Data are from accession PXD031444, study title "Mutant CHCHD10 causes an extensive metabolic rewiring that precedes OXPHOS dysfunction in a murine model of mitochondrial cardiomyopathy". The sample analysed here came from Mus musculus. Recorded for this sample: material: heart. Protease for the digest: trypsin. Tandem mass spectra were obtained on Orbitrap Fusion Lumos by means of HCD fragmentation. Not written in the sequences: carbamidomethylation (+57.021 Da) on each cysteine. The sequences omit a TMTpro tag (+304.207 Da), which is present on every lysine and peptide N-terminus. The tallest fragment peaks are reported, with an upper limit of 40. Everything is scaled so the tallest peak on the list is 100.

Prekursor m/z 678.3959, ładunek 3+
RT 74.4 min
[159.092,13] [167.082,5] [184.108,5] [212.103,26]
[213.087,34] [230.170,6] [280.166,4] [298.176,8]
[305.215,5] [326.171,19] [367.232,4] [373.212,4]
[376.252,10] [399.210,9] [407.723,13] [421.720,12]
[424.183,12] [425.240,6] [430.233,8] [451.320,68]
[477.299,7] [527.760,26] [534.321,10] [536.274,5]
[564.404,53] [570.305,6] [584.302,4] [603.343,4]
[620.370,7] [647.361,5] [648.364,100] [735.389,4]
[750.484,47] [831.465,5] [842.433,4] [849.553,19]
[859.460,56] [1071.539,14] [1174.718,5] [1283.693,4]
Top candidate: ATGNPNPDIVWLK, probability 0.99
Mass error: +2.8 ppm
Backbone bonds with an ion: 10 of 12
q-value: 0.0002
Organism: Mus musculus
Residues whose order the peaks leave open: P5-N6, P7-D8
Fragment ions:
[159.092,13][imm(W)] [167.082,5][unassigned] [184.108,5][int NP-CO] [212.103,26][int NP]
[213.087,34][int PD] [230.170,6][unassigned] [280.166,4][unassigned] [298.176,8][unassigned]
[305.215,5][tag ion] [326.171,19][int PDI] [367.232,4][y3-NH3++] [373.212,4][unassigned]
[376.252,10][b1] [399.210,9][unassigned] [407.723,13][unassigned] [421.720,12][unassigned]
[424.183,12][int PNPD] [425.240,6][int PDIV] [430.233,8][unassigned] [451.320,68][y1]
[477.299,7][b2] [527.760,26][unassigned] [534.321,10][b3] [536.274,5][unassigned]
[564.404,53][y2] [570.305,6][unassigned] [584.302,4][unassigned] [603.343,4][unassigned]
[620.370,7][a4] [647.361,5][unassigned] [648.364,100][b4] [735.389,4][unassigned]
[750.484,47][y3] [831.465,5][a6] [842.433,4][b6-NH3] [849.553,19][y4]
[859.460,56][b6] [1071.539,14][b8] [1174.718,5][y7] [1283.693,4][b10]